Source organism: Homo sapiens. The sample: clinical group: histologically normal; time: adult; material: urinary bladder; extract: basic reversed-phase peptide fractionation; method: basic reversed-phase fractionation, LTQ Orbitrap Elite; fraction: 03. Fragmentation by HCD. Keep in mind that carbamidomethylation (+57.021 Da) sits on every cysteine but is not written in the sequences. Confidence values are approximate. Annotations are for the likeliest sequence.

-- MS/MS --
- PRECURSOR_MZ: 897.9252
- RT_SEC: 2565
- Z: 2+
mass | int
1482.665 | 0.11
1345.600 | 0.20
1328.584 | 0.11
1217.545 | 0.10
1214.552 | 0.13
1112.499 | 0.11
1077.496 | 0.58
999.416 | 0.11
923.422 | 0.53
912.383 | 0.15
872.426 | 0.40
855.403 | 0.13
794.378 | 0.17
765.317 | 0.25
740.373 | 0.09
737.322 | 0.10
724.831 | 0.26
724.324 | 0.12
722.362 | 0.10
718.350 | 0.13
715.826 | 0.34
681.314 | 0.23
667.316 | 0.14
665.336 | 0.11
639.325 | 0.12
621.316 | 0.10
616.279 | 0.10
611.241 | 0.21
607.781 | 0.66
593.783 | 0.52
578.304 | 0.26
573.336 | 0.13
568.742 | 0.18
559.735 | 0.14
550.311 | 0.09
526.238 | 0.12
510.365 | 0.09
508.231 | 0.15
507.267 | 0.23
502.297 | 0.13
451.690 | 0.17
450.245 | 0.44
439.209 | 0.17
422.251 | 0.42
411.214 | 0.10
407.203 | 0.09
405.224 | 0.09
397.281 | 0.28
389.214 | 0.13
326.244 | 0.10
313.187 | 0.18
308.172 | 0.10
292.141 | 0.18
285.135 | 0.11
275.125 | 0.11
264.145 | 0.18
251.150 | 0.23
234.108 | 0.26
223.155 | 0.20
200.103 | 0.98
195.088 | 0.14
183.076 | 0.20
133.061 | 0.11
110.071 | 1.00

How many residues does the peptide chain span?
17 residues.

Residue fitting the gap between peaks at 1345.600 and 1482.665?
Difference 137.065, in line with histidine (H) (residue mass 137.059).

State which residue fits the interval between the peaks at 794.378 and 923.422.
Observed difference: 129.044. Matching residue: glutamate (E). Residue mass: 129.043.

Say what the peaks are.
133.061 is y1 +N, 234.108 is y2 +T, 718.350 is y6, 872.426 is y8 +PG, 1217.545 is y11 +SEE, 1345.600 is y13 +GA, 1482.665 is y14 +H, 200.103 is b2 +AQ, 313.187 is b3 +L, 450.245 is b4 +H, 507.267 is b5 +G, 578.304 is b6 +A, 665.336 is b7 +S, 794.378 is b8 +E, 923.422 is b9 +E, 1077.496 is b11 +PG, 1214.552 is b12 +H, 607.781 is b12(2+), 681.314 is b13(2+) +F, 724.831 is b14(2+) +S, 855.403 is y8-NH3, 1112.499 is y10-H2O, 1328.584 is y13-NH3, 183.076 is b2-NH3, 715.826 is b14-H2O(2+), 422.251 is a4, 550.311 is a6, 195.088 is HG internal, 223.155 is LH-CO internal, 251.150 is LH internal, 285.135 is HF internal, 292.141 is PGH internal, 308.172 is LHG internal, 439.209 is PGHF internal, 526.238 is PGHFS internal, 639.325 is PGHFSL internal, 110.071 is H immonium

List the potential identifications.
AQLHGASEEPGHFSLTN, near certain, 99%

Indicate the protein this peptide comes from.
Basement membrane-specific heparan sulfate proteoglycan core protein (HSPG2, P98160), residues 941 to 957.

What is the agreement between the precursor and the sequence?
A theoretical m/z of 897.9239 puts the error at +1.4 ppm.